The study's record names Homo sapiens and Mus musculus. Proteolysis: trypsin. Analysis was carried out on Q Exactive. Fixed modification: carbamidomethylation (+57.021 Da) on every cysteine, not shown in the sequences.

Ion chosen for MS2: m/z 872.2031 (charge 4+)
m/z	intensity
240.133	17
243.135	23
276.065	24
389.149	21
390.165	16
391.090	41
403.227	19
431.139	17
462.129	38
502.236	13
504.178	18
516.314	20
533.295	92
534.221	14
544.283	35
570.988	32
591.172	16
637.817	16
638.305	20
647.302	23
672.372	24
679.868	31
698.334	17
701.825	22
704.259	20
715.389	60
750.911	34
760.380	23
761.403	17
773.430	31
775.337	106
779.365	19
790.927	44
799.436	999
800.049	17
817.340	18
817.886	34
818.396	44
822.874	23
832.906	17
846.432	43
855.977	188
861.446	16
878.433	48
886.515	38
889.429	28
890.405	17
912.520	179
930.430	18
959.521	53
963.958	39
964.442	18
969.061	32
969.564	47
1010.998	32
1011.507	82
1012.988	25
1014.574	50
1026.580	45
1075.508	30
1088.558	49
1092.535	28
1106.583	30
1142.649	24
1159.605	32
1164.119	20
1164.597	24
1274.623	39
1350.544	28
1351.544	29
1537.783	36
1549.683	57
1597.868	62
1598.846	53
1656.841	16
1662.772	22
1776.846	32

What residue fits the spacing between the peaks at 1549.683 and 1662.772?
A residue mass of 113.084, that of leucine or isoleucine (L/I), matches the observed gap of 113.089.

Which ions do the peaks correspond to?
544.283 = y5 | 672.372 = y6 +K | 773.430 = y7 +T | 886.515 = y8 +L | 1014.574 = y9 +Q | 1142.649 = y10 +K | 679.868 = y12^2+ +SE | 715.389 = y13^2+ +A | 750.911 = y14^2+ +A | 1597.868 = y15 +P | 799.436 = y15^2+ | 533.295 = y15^3+ | 855.977 = y16^2+ +I | 570.988 = y16^3+ | 912.520 = y17^2+ +L | 969.061 = y18^2+ +I | 1026.580 = y19^2+ +D | 1106.583 = y20^2+ +C | 1164.119 = y21^2+ +D | 846.432 = b8 | 959.521 = b9 +L | 1088.558 = b10 +E | 1159.605 = b11 +A | 1274.623 = b12 +D | 637.817 = b12^2+ | 1549.683 = b14 +CD | 775.337 = b14^2+ | 1662.772 = b15 +I | 790.927 = y15-NH3^2+ | 822.874 = b15-H2O^2+ | 240.133 = int PAA | 243.135 = int LE | 276.065 = int DC | 389.149 = int CDI | 390.165 = int PYE | 391.090 = int DCD | 462.129 = int ADCD | 502.236 = int CDIL | 504.178 = int DCDI | 534.221 = int PYEGS | 647.302 = int PYEGSI | 969.564 = y18^2+ isotope

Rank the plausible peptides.
1) AKPYEGSILEADCDILIPAASEKQLTKSNAPR (confident)

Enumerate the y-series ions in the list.
y5, y6, y7, y8, y9, y10, y12, y13, y14, y15, y16, y17, y18, y19, y20 and y21.

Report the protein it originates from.
Glutamate dehydrogenase 1, mitochondrial (GLUD1, P00367, Homo sapiens), residues 364 to 395.